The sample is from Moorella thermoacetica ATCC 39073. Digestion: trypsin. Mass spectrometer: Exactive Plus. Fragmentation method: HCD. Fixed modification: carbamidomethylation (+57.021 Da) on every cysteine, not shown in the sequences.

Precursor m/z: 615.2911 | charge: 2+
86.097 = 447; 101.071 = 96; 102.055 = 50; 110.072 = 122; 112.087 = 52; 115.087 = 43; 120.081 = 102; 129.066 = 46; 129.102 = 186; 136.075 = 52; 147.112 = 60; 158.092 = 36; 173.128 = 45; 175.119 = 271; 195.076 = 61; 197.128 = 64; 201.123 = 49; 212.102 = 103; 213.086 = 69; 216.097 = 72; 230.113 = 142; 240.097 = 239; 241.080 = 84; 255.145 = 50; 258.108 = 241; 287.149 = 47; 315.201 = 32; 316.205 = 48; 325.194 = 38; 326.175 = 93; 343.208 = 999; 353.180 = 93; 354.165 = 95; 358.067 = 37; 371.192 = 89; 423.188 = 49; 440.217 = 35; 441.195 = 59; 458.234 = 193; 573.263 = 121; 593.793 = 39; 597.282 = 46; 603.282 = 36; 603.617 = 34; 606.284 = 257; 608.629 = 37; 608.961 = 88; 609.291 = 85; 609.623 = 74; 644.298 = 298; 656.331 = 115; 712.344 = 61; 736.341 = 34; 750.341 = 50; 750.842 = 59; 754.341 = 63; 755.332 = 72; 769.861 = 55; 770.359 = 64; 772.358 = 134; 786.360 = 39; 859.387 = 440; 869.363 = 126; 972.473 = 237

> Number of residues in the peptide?
Length: 11 residues.

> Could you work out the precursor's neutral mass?
It is 1228.568 Da, since (m/z − 1.00728) × 2 gives that value.

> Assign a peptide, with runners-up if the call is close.
1) QEISQADDPAR (99%)

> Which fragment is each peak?
immonium L/I 86.097, a1 101.071, immonium E 102.055, immonium R-17 112.087, y1-17 158.092, int(IS-28) 173.128, y1 175.119, int(IS) 201.123, int(DP) 213.086, int(SQ) 216.097, a2 230.113, b2-18 240.097, b2-17 241.080, b2 258.108, y3 343.208, b3-18 353.180, b3-17 354.165, b3 371.192, b4-18 440.217, b4-17 441.195, y5 573.263, prec-18(2+) 606.284, y6 644.298, b7-18 754.341, y8 859.387, b8-18 869.363, y9 972.473